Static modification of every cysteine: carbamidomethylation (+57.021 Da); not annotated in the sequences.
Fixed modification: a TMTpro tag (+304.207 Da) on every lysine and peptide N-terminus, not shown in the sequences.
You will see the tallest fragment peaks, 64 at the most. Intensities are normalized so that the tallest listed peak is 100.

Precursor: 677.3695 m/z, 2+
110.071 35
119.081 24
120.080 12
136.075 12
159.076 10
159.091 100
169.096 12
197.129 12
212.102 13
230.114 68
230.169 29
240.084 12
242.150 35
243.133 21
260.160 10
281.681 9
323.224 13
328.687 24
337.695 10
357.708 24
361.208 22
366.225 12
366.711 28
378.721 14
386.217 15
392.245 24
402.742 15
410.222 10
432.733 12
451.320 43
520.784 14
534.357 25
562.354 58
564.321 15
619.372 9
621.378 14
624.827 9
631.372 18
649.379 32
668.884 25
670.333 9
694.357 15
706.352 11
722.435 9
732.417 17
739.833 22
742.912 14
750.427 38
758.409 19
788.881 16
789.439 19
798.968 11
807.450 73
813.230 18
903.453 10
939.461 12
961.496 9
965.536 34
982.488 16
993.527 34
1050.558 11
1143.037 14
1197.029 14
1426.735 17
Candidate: SGLSTGWTQL [99%]
Mods: only the fixed ones
Mass error: -1.2 ppm
Matched intensity: 42%
Bond coverage: 7 of 9
Protein match: Alpha-1B-glycoprotein (A1BG, P04217)
Location: 95-104
Order not shown by the fragments: G2-L3, Q9-L10
Annotation:
- Imm-W, 159.091
- y2-18, 242.150
- y2-17, 243.133
- y2, 260.160
- y3, 361.208
- b1, 392.245
- a3, 534.357
- b3, 562.354
- b4-18, 631.372
- b4, 649.379
- a5, 722.435
- b5-18, 732.417
- b5, 750.427
- b6-18, 789.439
- b6, 807.450
- a7, 965.536
- b7, 993.527

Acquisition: This one is from Homo sapiens. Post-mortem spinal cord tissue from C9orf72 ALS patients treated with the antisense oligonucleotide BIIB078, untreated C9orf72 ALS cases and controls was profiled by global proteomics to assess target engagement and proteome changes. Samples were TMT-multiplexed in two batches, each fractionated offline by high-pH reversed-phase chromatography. Experimental condition: run type: fraction series; material: spinal cord tissue; extract: high-pH reversed-phase peptide fraction; fraction: 87. Protease: trypsin. Mass spectrometer Orbitrap Astral, fragmentation HCD.